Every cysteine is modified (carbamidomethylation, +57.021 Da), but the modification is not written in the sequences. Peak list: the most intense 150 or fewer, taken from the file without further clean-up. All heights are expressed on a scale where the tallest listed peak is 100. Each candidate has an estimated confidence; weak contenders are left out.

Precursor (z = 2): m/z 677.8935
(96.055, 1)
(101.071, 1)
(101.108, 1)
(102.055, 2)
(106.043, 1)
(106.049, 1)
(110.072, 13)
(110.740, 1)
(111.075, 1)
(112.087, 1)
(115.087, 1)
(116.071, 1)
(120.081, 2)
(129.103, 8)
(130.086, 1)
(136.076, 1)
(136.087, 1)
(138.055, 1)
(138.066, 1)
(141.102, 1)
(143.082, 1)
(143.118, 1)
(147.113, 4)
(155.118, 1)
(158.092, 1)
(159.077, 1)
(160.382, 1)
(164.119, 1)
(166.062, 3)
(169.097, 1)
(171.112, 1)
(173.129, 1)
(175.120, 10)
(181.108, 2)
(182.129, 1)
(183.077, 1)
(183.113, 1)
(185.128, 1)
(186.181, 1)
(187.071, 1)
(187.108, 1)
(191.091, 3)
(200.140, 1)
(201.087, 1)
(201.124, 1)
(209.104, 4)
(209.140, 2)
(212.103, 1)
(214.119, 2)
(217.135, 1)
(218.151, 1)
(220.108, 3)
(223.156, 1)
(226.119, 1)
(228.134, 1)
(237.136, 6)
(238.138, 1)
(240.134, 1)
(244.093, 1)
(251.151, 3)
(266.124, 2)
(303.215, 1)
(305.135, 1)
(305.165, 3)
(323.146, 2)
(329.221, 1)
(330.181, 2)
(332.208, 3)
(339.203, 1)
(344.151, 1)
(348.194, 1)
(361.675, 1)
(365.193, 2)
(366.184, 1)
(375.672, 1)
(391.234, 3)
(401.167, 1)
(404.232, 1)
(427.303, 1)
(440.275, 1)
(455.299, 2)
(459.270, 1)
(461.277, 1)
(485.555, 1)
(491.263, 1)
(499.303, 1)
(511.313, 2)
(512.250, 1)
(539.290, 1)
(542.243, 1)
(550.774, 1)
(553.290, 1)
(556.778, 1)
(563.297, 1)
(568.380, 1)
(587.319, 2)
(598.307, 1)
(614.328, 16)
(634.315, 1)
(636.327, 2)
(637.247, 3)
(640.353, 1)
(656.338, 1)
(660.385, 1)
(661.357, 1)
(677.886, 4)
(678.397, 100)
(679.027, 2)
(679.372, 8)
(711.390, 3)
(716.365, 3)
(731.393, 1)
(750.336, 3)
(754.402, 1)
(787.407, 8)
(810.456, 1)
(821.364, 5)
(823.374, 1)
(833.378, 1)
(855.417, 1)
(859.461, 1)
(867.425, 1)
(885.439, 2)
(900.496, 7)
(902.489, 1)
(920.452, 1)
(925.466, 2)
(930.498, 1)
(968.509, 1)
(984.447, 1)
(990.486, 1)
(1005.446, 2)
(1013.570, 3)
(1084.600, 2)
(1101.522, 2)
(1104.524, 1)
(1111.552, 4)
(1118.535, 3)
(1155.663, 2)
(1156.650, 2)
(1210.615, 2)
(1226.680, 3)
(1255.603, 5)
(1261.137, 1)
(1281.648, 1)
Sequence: KAAALLAEQGVQR (confident, 99%)
Chemical formula: C58H103N19O18; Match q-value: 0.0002; Source protein: SnoaL-like domain-containing protein (SRIMR7_02430, A0ABY3YUI3); Organism: Streptomyces rimosus; Observed mass: 1353.772 Da; Residues the ladder does not order: G10-Q12
Peaks accounted for: imm Q = 101.071 | a1 = 101.108 | imm E = 102.055 | imm R-NH3 = 112.087 | y1-NH3 = 158.092 | y1 = 175.120 | b2-H2O = 182.129 | b2-NH3 = 183.113 | b2 = 200.140 | int. AAA = 214.119 | a5 = 427.303 | b5 = 455.299 | y4 = 459.270 | b6 = 568.380 | y5 = 587.319 | y6 = 716.365 | y7 = 787.407 | y8 = 900.496 | y9 = 1013.570 | y10 = 1084.600 | y11 = 1155.663 | y12 = 1226.680

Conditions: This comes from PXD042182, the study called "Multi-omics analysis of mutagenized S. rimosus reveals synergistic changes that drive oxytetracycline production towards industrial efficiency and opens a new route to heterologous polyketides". The sample analysed here came from Streptomyces rimosus subsp. rimosus. The sample: material: cells. The peptides come from proteins digested with trypsin. Run on Q Exactive HF. Where isotope peaks gave a fragment's charge, it was converted to its singly charged m/z.